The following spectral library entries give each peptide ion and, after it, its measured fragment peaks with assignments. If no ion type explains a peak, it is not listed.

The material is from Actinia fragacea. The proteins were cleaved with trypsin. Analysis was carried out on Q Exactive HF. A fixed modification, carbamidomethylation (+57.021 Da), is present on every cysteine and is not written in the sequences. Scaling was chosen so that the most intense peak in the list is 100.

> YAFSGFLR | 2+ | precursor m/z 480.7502
797.427 <38.9> <y7>
726.390 <85.6> <y6>
709.368 <3.3> <y6-NH3>
708.377 <4.4> <y6-H2O>
579.322 <50.1> <y5>
562.296 <3.8> <y5-NH3>
492.290 <24.6> <y4>
354.693 <1.9> <y6-H2O^2+>
292.128 <3.1> <int. FSG>
271.175 <2.6> <y2-NH3>
235.107 <32.7> <b2>
219.112 <2.9> <int. AF>
207.112 <75.3> <a2>
175.118 <16.2> <y1>
158.092 <2.9> <y1-NH3>
136.075 <100.0> <imm(Y)>
120.081 <49.3> <imm(F)>
112.087 <2.6> <imm(R-NH3)>
Estimated confidence: 99%

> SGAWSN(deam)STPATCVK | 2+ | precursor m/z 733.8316
1251.562 <4.3> <y11>
1065.485 <51.8> <y10>
1047.465 <4.5> <y10-H2O>
978.452 <26.5> <y9>
863.426 <20.9> <y8>
776.394 <8.6> <y7>
675.349 <50.4> <y6>
529.242 <3.2> <int. PATCV>
507.257 <8.0> <y4>
489.206 <3.8> <b5>
430.173 <4.5> <int. PATC>
406.211 <9.2> <y3>
402.176 <10.5> <b4>
389.144 <4.7> <int. WSN(deam)>
374.181 <7.3> <a4>
270.144 <2.8> <int. TPA>
258.124 <5.7> <int. AW>
230.128 <4.6> <int. AW-CO>
216.098 <14.1> <b3>
159.091 <100.0> <imm(W)>
147.113 <9.2> <y1>
145.060 <10.9> <b2>
130.086 <3.0> <y1-NH3>
129.102 <36.4> <y1-H2O>
101.108 <3.4> <imm(K)>
Estimated confidence: 99%

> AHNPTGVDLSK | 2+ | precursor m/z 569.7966
930.492 <24.3> <y9>
816.443 <48.8> <y8>
792.360 <7.7> <b8>
470.223 <11.5> <int. PTGVD>
462.254 <12.9> <y4>
323.145 <33.2> <b3>
306.120 <7.6> <b3-NH3>
305.135 <18.9> <b3-H2O>
234.144 <17.3> <y2>
209.103 <100.0> <b2>
181.108 <20.9> <a2>
147.112 <38.1> <y1>
130.086 <15.4> <y1-NH3>
129.102 <78.1> <y1-H2O>
110.071 <57.6> <imm(H)>
Estimated confidence: 99%